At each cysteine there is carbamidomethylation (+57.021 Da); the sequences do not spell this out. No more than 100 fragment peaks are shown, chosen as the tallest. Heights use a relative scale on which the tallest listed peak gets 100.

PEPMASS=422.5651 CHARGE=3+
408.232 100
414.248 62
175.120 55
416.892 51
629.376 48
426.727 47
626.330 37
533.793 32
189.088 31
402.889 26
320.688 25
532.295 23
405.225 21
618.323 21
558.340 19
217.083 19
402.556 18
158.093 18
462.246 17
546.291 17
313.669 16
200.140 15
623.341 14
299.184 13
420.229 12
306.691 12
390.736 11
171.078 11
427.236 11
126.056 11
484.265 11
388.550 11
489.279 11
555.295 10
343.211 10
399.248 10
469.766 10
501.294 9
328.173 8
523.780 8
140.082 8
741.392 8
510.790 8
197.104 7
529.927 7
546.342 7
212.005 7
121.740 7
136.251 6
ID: (+43.01)-RGAVGRPDAPAR
Confidence in the match: leaning, 80%
Also possible: none in contention
Fragment annotation:
158.093  y1-NH3
175.120  y1
313.669  y6 2+
320.688  b6 2+
328.173  b3
343.211  y3
414.248  y4
416.892  precursor-NH3 3+
420.229  y8 2+
426.727  b8 2+
462.246  b9 2+
469.766  y9 2+
484.265  b5
533.793  y11 2+
546.291  b11 2+
623.341  b6-NH3
626.330  y6

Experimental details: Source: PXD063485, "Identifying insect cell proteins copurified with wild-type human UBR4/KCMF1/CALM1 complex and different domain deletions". Source species: Trichoplusia ni. Experimental condition: strain: High Five cells; material: purified recombinant human UBR4/KCMF1/CALM1 complex with copurified insect proteins; extract: HisTrap affinity and size-exclusion purification. The sample was digested using trypsin. Fragment spectra were generated by HCD and measured on Orbitrap Exploris 480.